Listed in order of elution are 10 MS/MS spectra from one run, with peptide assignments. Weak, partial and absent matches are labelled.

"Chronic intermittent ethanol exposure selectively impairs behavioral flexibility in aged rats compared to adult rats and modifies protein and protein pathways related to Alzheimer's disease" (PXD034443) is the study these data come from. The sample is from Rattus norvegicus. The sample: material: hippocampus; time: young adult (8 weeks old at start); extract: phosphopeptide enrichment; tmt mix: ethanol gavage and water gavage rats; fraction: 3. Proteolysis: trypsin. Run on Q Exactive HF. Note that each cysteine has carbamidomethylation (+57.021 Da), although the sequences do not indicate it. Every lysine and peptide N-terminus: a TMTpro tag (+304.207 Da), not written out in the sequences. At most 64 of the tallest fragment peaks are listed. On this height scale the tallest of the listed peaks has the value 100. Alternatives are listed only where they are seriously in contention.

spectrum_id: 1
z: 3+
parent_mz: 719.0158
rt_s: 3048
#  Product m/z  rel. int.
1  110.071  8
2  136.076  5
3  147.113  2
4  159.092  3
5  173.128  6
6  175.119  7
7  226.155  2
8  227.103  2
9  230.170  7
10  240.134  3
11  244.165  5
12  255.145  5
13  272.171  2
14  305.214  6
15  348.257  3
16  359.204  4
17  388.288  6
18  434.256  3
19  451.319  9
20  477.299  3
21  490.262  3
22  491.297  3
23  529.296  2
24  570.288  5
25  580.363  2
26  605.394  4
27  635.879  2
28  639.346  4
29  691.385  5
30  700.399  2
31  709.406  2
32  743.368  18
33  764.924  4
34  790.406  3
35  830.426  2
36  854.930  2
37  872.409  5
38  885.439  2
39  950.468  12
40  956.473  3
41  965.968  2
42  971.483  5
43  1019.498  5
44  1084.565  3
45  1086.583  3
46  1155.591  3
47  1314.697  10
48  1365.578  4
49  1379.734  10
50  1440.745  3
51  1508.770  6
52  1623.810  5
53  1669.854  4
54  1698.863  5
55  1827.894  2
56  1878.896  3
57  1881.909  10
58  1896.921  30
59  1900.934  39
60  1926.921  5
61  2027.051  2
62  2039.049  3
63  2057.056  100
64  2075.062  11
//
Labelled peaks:
175.119 y1 +R
272.171 y2 +P
359.204 y3 +S
743.368 y7
872.409 y8 +E
971.483 y9 +V
1084.565 y10 +L
1155.591 y11 +A
1440.745 y13 +RE
434.256 b1 +E
255.145 y2-NH3
1623.810 y15-H3PO4
1086.583 b7-H3PO4
1314.697 b9-H3PO4
1698.863 b13-H3PO4
305.214 tag ion
Candidate: ENS[+79.9663]REALVEPASESPR [0.99]

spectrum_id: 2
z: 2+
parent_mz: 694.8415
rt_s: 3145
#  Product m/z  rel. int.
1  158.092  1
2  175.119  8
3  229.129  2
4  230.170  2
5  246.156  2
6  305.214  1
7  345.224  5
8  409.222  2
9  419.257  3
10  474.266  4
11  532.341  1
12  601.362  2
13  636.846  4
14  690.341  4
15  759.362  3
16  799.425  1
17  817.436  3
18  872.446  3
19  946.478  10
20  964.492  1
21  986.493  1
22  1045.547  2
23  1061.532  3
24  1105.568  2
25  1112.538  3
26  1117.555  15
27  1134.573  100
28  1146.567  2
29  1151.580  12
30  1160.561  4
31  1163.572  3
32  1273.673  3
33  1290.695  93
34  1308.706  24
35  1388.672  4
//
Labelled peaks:
175.119 y1 +R
246.156 y2 +A
345.224 y3 +V
474.266 y4 +E
690.341 y6 +SE
419.257 b1 +N
532.341 b2 +L
158.092 y1-NH3
229.129 y2-NH3
759.362 y7-H3PO4
872.446 y8-H3PO4
601.362 b3-H3PO4
817.436 b5-H3PO4
946.478 b6-H3PO4
1045.547 b7-H3PO4
1388.672 precursor
305.214 tag ion
Candidate: NLS[+79.9663]SEEVAR [0.98]

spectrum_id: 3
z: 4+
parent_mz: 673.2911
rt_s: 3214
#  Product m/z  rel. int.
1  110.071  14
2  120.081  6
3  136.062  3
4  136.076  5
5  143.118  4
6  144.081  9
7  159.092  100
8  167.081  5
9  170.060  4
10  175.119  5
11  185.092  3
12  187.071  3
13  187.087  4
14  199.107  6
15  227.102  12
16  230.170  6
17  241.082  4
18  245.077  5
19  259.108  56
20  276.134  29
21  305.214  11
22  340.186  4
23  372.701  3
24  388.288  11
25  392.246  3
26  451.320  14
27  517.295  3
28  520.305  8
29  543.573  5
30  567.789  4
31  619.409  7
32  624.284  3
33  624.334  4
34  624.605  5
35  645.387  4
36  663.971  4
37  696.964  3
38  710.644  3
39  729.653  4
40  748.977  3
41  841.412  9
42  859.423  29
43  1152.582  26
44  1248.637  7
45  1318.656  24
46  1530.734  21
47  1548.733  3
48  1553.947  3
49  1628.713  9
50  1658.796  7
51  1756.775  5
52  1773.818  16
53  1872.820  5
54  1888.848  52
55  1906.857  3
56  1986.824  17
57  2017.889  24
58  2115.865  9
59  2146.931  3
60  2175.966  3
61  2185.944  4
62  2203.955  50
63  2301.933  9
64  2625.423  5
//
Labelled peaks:
276.134 y2 +WA
392.246 b1 +S
520.305 b2 +Q
372.701 b4^2 +HS
859.423 b5 +N[+0.9840]
1152.582 b7 +HR
1628.713 b11
543.573 b11^3
1756.775 b12 +Q
624.605 b13^3 +D
1986.824 b14 +D
2115.865 b15 +E
748.977 b16^3 +E
2301.933 b17 +G
841.412 b5-H2O
567.789 b7-H2O^2
1318.656 b9-H3PO4
1530.734 b11-H3PO4
1658.796 b12-H3PO4
1773.818 b13-H3PO4
1888.848 b14-H3PO4
2017.889 b15-H3PO4
2146.931 b16-H3PO4
2203.955 b17-H3PO4
187.071 int EG
245.077 int DE
110.071 H immonium
159.092 W immonium
305.214 tag ion
Candidate: SQHSN[+0.9840]HRPS[+79.9663]PDQDDEEGIWA [0.75]; else anything else [0.25]

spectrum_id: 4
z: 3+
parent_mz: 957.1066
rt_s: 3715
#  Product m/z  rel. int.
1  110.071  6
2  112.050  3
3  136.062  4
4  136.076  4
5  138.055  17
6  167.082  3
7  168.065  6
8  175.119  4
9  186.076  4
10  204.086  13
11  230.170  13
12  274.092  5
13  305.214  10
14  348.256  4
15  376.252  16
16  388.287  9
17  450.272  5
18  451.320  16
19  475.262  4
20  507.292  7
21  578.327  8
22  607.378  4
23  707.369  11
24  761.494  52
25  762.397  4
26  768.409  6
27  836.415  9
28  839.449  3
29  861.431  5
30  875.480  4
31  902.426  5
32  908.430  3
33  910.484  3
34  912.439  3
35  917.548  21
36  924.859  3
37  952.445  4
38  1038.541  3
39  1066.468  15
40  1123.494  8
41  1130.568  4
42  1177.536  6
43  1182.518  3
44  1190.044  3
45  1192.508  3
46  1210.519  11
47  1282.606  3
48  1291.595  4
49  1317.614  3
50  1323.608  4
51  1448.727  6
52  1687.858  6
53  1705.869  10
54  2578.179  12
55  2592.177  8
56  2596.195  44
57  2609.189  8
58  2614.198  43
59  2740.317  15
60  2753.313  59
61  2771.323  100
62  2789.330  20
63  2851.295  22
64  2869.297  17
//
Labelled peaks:
175.119 y1 +R
475.262 y4 +TQA
768.409 y7 +GHV
839.449 y8 +A
910.484 y9 +A
1038.541 y10 +Q
1282.606 y12 +ED
376.252 b1 +A
762.397 b5
875.480 b6 +I
1130.568 b9-H3PO4
1210.519 b9-H2O
2596.195 b23-H3PO4
348.256 a1
110.071 H immonium
305.214 tag ion
Candidate: AEEAGIGDT[+79.9663]PNM[+15.9949]EDQAAGHVTQAR picked at isotope +1 [0.85]; else anything else [0.15]
Looks chimeric with: AMAEEDNGSIGEETDSS[+79.9663]PGRK, charge 3, m/z 956.78; its peaks: y1 451.320, b2 507.292, b3 578.327, b4 707.369, y4 761.494, b5 836.415

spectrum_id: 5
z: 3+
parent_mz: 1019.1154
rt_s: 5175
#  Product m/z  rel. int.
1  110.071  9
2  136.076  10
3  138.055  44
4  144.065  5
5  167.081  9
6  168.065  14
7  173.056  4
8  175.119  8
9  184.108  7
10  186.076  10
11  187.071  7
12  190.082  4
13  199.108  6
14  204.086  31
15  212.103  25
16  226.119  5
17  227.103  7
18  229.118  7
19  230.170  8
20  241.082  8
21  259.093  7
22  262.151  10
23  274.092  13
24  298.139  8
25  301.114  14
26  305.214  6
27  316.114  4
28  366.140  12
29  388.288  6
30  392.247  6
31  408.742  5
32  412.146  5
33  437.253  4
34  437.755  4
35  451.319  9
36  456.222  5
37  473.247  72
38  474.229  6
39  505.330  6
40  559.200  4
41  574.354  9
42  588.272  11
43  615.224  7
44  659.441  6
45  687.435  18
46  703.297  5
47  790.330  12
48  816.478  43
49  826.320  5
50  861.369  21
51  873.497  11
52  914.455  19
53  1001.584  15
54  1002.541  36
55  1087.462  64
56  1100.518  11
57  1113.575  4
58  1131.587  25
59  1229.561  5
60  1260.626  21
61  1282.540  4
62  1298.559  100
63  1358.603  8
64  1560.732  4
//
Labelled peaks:
175.119 y1 +R
262.151 y2 +S
473.247 y4 +PN
588.272 y5 +D
703.297 y6 +D
790.330 y7 +S
861.369 y8 +A
1087.462 y10 +PE
1298.559 y12 +PN
392.247 b1 +S
505.330 b2 +L
914.455 b5 +S[+79.9663]LE
1100.518 b7 +GE
1229.561 b8 +E
1358.603 b9 +E
456.222 y4-NH3
574.354 b3-H3PO4
687.435 b4-H3PO4
816.478 b5-H3PO4
873.497 b6-H3PO4
1002.541 b7-H3PO4
1131.587 b8-H3PO4
1260.626 b9-H3PO4
1560.732 b12-H3PO4
173.056 int N[+0.9840]G
184.108 int PN-CO
187.071 int EG
199.108 int PE-CO
212.103 int PN
227.103 int PE
241.082 int EE-H2O
259.093 int EE
298.139 int PEA
301.114 int N[+0.9840]GQ
316.114 int EGE
615.224 int PEASDD
305.214 tag ion
Candidate: SLS[+79.9663]LEGEEEN[+0.9840]GQVPNPEASDDPNSR [0.75]; else SLS[+79.9663]LEGEEENGQ[+0.9840]VPNPEASDDPNSR [0.10]

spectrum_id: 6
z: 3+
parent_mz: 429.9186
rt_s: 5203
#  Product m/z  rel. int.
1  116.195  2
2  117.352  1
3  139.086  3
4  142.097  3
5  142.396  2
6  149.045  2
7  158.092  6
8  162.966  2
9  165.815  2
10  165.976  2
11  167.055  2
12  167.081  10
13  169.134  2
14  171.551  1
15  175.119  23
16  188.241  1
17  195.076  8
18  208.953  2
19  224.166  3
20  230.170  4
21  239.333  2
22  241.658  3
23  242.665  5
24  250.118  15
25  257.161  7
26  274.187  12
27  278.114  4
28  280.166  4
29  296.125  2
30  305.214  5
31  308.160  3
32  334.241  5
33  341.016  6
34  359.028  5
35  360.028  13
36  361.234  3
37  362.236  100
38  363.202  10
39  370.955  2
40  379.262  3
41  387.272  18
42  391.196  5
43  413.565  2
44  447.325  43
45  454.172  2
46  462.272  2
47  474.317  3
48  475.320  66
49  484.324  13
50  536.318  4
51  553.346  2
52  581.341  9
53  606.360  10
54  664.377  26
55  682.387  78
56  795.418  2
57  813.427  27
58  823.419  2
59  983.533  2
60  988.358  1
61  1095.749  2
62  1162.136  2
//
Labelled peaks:
175.119 y1 +R
274.187 y2 +V
387.272 y3 +I
484.324 y4 +P
242.665 y4^2
553.346 y5 +S[-18.0106]
682.387 y6 +E
813.427 y7 +M
362.236 b1 +G
475.320 b2 +I
606.360 b3 +M
158.092 y1-NH3
257.161 y2-NH3
536.318 y5-NH3
664.377 y6-H2O
795.418 y7-H2O
334.241 a1
447.325 a2
139.086 int S[-18.0106]P-CO
167.081 int S[-18.0106]P
278.114 int ES[-18.0106]P-H2O
280.166 int S[-18.0106]PI
296.125 int ES[-18.0106]P
305.214 tag ion
Candidate: GIMES[-18.0106]PIVR [0.90]

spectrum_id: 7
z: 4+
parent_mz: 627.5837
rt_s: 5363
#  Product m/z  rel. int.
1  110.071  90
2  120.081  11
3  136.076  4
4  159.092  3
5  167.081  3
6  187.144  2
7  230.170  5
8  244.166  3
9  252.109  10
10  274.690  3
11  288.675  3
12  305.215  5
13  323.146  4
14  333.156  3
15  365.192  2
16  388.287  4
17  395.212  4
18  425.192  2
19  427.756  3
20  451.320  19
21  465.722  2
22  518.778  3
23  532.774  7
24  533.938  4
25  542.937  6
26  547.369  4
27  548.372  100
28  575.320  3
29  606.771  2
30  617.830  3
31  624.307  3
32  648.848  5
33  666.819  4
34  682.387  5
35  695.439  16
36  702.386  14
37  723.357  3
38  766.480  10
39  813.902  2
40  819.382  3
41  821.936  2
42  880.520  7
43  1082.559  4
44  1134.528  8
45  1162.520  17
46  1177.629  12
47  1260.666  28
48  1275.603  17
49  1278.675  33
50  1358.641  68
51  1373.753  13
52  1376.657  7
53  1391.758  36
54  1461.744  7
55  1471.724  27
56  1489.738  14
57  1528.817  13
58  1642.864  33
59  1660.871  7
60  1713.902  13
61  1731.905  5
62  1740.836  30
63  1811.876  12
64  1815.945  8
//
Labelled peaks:
451.320 y1 +K
548.372 y2 +P
274.690 y2^2
695.439 y3 +F
766.480 y4 +A
880.520 y5 +N
288.675 b2^2 +DR
1162.520 b8
1275.603 b9 +L
1376.657 b10 +T
1489.738 b11 +L
813.902 b12^2 +H
542.937 b12^3
1740.836 b13 +N
1811.876 b14 +A
702.386 b4-H2O
395.212 b5-H3PO4^2
532.774 b8-H3PO4^2
1177.629 b9-H3PO4
1278.675 b10-H3PO4
1358.641 b10-H2O
1391.758 b11-H3PO4
1471.724 b11-H2O
1528.817 b12-H3PO4
1642.864 b13-H3PO4
821.936 b13-H3PO4^2
1713.902 b14-H3PO4
1134.528 a8
1461.744 a11
252.109 int HN
323.146 int HNA
333.156 int NAF
365.192 int LHN
110.071 H immonium
120.081 F immonium
305.215 tag ion
Candidate: DRGSS[+79.9663]AGFLTLHNAFPK picked at isotope +1 [0.55]; else DRGS[+79.9663]SAGFLTLHNAFPK picked at isotope +1 [0.45]
The peaks do not settle the modification site.

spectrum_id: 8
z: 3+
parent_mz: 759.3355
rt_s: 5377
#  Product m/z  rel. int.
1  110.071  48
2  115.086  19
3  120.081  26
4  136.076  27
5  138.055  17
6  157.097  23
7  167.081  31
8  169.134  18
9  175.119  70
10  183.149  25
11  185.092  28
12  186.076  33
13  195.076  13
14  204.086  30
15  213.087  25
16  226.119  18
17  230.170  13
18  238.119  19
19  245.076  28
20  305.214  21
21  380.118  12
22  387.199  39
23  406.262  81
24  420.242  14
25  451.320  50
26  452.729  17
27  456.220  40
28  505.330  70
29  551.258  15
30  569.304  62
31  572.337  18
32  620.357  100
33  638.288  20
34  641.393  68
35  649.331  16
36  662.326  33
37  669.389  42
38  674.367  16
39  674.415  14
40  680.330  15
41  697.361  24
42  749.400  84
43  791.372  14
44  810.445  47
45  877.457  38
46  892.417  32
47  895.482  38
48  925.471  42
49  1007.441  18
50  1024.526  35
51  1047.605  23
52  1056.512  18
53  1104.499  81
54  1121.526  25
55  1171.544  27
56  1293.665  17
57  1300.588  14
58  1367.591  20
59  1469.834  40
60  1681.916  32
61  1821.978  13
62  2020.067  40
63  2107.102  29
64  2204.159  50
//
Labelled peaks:
175.119 y1 +R
387.199 y3 +PD
406.262 b1 +T
505.330 b2 +V
620.357 b3 +D
749.400 b4 +E
877.457 b5 +Q
1121.526 b7 +ED
1367.591 b9 +MD
456.220 y4-H3PO4
569.304 y5-H3PO4
697.361 y6-H3PO4
810.445 y7-H3PO4
925.471 y8-H3PO4
1056.512 y9-H3PO4
1171.544 y10-H3PO4
1300.588 y11-H3PO4
1104.499 b7-NH3
185.092 int PD-CO
213.087 int PD
245.076 int DE
305.214 tag ion
Candidate: TVDEQEDMDLQIS[+79.9663]PDR picked at isotope +1 [0.90]

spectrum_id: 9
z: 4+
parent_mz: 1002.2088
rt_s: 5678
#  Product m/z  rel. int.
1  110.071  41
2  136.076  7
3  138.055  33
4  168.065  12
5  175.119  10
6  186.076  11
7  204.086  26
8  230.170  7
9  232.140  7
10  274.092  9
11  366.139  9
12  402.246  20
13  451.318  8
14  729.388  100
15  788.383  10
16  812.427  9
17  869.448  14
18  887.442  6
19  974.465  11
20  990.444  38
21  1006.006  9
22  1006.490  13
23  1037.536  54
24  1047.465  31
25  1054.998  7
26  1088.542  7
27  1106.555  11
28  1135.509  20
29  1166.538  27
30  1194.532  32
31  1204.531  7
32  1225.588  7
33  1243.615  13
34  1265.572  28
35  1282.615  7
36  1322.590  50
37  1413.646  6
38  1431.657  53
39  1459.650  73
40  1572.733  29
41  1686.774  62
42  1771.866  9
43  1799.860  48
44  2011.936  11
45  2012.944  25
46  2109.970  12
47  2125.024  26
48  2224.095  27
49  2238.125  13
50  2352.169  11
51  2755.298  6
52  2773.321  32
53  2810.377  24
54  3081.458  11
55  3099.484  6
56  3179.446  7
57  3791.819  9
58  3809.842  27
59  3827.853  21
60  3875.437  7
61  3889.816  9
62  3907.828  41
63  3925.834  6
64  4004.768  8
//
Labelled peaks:
175.119 y1 +R
232.140 y2 +G
402.246 y4 +GL
729.388 y7 +PTE
788.383 b5
990.444 b7 +SN[+0.9840]
1047.465 b8 +G
1194.532 b9 +F
1265.572 b10 +A
1322.590 b11 +G
1459.650 b12 +H
1572.733 b13 +I
1686.774 b14 +N
1799.860 b15 +L
2011.936 b17 +PD
2125.024 b18 +L
2224.095 b19 +V
2352.169 b20 +Q
812.427 y8-H2O
869.448 y9-H2O
1037.536 y11-H2O
1204.531 y12-H2O
1054.998 y20-H3PO4^2
3179.446 b28-H3PO4
1166.538 a9
1431.657 a12
1771.866 a15
110.071 H immonium
2012.944 b17 13C
Candidate: SGHSDSN[+0.9840]GFAGHINLPDLVQQS[+79.9663]HS[+79.9663]PAGTPTEGLGR [0.90]

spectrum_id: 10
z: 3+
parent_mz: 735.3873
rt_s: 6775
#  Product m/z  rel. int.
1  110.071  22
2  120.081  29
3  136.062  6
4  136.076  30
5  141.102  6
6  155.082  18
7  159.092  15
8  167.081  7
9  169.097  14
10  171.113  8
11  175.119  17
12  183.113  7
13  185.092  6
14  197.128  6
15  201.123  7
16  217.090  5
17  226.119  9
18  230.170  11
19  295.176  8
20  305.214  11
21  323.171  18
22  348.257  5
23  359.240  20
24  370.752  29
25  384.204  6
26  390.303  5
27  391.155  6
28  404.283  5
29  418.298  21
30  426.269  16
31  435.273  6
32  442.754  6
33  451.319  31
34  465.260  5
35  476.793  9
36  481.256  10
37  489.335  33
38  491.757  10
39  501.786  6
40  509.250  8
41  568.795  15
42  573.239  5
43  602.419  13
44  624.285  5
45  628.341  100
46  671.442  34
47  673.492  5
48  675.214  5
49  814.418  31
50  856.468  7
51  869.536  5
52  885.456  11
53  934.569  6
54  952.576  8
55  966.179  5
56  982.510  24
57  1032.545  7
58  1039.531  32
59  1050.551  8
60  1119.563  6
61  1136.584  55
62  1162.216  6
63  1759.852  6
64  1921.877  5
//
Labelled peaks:
175.119 y1 +R
359.240 y3 +AL
628.341 y6 +PGD
814.418 y7 +W
885.456 y8 +A
982.510 y9 +P
491.757 y9^2
1039.531 y10 +G
1136.584 y11 +P
568.795 y11^2
418.298 b1 +L
489.335 b2 +A
602.419 b3 +I
1119.563 y11-NH3
671.442 b4-H3PO4
869.536 b6-H3PO4
1050.551 b7-H2O
390.303 a1
141.102 int PA-CO
155.082 int PG
169.097 int PA
226.119 int GPA
323.171 int PGPA
509.250 int PGPAW
159.092 W immonium
305.214 tag ion
Candidate: LAIS[+79.9663]PTTPGPAWPGDALR [0.98]